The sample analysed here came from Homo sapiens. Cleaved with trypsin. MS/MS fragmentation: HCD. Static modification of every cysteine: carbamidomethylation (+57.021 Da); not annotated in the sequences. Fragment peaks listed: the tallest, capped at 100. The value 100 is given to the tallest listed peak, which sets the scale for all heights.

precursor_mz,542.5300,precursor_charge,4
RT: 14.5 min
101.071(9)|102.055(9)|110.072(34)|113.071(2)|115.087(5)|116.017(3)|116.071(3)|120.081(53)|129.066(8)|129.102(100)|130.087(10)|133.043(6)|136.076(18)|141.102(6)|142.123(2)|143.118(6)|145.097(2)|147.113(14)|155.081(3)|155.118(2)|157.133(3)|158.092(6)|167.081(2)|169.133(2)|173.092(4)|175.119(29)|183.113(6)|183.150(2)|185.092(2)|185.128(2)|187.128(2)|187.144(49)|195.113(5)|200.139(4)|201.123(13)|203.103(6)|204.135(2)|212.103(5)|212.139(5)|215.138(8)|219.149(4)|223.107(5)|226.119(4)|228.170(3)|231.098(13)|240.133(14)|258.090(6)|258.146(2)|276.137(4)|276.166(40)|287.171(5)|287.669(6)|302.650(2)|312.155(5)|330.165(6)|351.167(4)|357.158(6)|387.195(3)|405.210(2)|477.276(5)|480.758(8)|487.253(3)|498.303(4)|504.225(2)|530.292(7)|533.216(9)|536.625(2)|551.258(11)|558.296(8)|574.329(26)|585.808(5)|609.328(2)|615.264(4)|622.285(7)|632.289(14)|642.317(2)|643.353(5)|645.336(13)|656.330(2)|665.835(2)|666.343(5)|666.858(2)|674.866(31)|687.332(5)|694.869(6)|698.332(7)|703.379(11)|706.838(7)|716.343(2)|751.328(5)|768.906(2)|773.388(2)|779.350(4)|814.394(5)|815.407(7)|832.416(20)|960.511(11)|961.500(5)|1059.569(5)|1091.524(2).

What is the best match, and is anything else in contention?
KM(+15.99)PCVFVTEVKEEPSSKR, 99%

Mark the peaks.
- imm E, 102.055
- imm F, 120.081
- imm C(cam), 133.043
- y1-NH3, 158.092
- y1, 175.119
- b2-CH4SO, 212.139
- b2, 276.137
- y5++, 287.669
- int VTE-H2O, 312.155
- int VTE, 330.165
- int PCV, 357.158
- y4, 477.276
- y8++, 480.758
- int PCVF, 504.225
- y9++, 530.292
- b4, 533.216
- y5, 574.329
- y10-H2O++, 585.808
- b5-NH3, 615.264
- b5, 632.289
- y11++, 645.336
- y12++, 694.869
- y6, 703.379
- b6, 779.350
- y7-H2O, 814.394
- y7, 832.416
- y8, 960.511
- y9, 1059.569

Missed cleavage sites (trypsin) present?
3, namely after K1, K11 and K17.

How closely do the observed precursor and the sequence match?
Theory gives m/z 542.5276; the error is then +4.4 ppm.